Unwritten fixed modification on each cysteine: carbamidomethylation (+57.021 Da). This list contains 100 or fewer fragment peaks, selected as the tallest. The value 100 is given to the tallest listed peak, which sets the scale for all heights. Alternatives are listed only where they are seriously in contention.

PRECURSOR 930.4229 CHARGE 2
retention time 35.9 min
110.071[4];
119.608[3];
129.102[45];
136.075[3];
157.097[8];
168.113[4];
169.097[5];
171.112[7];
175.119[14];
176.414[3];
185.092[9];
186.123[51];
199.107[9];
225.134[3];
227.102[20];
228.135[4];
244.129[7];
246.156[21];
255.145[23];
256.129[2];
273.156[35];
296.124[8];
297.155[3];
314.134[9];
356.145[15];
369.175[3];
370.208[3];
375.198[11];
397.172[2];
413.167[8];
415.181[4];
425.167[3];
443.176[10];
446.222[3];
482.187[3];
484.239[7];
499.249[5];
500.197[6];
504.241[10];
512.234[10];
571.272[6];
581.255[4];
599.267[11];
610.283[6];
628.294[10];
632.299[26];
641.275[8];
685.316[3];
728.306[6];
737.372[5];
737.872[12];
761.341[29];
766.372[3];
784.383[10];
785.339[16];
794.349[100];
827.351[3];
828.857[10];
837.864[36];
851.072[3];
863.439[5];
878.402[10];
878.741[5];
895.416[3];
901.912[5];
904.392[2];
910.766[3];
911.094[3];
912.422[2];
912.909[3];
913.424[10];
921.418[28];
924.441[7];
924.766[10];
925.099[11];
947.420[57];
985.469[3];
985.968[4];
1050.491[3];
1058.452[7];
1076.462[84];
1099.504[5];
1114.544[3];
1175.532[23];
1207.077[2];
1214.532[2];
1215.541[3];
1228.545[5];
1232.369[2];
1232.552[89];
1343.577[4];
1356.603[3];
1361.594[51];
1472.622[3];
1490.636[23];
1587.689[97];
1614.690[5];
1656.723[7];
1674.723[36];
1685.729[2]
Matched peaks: 175.119 y_1+; 246.156 y_2+; 375.198 y_3+; 504.241 y_4+; 632.299 y_5+; 761.341 y_6+; 947.420 y_7+; 1076.462 y_8+; 1175.532 y_9+; 1232.552 y_10+; 1361.594 y_11+; 1490.636 y_12+; 1587.689 y_13+; 794.349 y_13++; 1674.723 y_14+; 837.864 y_14++; 901.912 y_15++; 186.123 b_2+; 273.156 b_3+; 370.208 b_4+; 499.249 b_5+; 628.294 b_6+; 685.316 b_7+; 784.383 b_8+; 913.424 b_9+; 1099.504 b_10+; 1228.545 b_11+; 1356.603 b_12+; 1614.690 b_14+; 1685.729 b_15+; 1058.452 y_8-H2O+; 1214.532 y_10-H2O+; 1343.577 y_11-H2O+; 1472.622 y_12-H2O+; 785.339 y_13-H2O++; 1656.723 y_14-H2O+; 828.857 y_14-H2O++; 168.113 b_2-H2O+; 169.097 b_2-NH3+; 255.145 b_3-H2O+; 256.129 b_3-NH3+; 610.283 b_6-H2O+; 766.372 b_8-H2O+; 895.416 b_9-H2O+; 921.418 precursor-H2O++; 129.102 int. GV-CO; 157.097 int. GV; 185.092 int. SP; 199.107 int. PE-CO; 227.102 int. PE; 296.124 int. SPE-H2O; 314.134 int. SPE; 356.145 int. PEE; 413.167 int. PEEG; 415.181 int. EEGV; 443.176 int. SPEE; 512.234 int. PEEGV; 641.275 int. PEEGVE; 1215.541 y_10-H2O+ 13C
Best candidate: GKSPEEGVEWEQEEAR
How sure: 99%
Mods: none
Calculated monoisotopic mass: 1858.8333 Da
Precursor mass error: -1.1 ppm
Share of listed intensity explained: 86%
Bond coverage: 15 of 15
From protein: Cupin type-1 domain-containing protein (LOC100813415, I1LHP6)
Position in protein: 668-683
Neutral mass: 1858.831 Da
Order taken from the database: none

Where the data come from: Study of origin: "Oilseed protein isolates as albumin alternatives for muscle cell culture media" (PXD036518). The sample: organism: Glycine max; material: soybean protein isolate; extract: alkaline extraction, acid precipitation, soluble at pH 7.2, ultrafiltration 3 kDa. Protease for the digest: trypsin. Acquisition details: instrument Orbitrap Exploris 480, fragmentation HCD.